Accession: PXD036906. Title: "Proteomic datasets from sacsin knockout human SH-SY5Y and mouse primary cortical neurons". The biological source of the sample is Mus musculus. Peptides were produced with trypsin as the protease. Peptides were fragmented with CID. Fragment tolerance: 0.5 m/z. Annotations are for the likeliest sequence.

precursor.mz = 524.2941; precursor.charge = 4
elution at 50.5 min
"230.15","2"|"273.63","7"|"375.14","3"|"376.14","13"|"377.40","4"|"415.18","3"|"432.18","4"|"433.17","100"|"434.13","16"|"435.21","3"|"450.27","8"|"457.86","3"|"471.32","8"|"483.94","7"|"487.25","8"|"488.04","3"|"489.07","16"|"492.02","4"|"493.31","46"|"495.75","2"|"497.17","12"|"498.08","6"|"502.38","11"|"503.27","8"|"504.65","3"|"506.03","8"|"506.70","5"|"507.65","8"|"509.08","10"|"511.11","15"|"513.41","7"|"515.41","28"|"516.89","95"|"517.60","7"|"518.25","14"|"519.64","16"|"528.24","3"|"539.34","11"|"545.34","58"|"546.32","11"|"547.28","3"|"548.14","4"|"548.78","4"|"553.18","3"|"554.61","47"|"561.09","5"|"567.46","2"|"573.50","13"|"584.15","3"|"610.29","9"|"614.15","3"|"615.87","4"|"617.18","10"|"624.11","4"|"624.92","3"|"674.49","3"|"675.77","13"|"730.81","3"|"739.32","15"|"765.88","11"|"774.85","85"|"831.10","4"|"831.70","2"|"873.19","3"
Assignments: {"376.14": "y1 +K[+229.1629]", "433.17": "y2 +G", "546.32": "y3 +I", "273.63": "y3^2+", "617.18": "y4 +A", "675.77": "y10^2+", "471.32": "b2 +[+229.1629]-LQ", "450.27": "b9^3+", "739.32": "b10^2+ +E", "774.85": "b11^2+ +A", "516.89": "b11^3+", "554.61": "b12^3+ +I", "528.24": "y3-H2O", "765.88": "b11-H2O^2+", "434.13": "y2 M+1", "547.28": "y3 M+1"}
Peptide candidates:
1. [+229.1629]-LQIC[+57.0215]TQHHTEAIGK[+229.1629] - very high
Bond coverage: 7 of 13
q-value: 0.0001
Observed mass: 2093.147 Da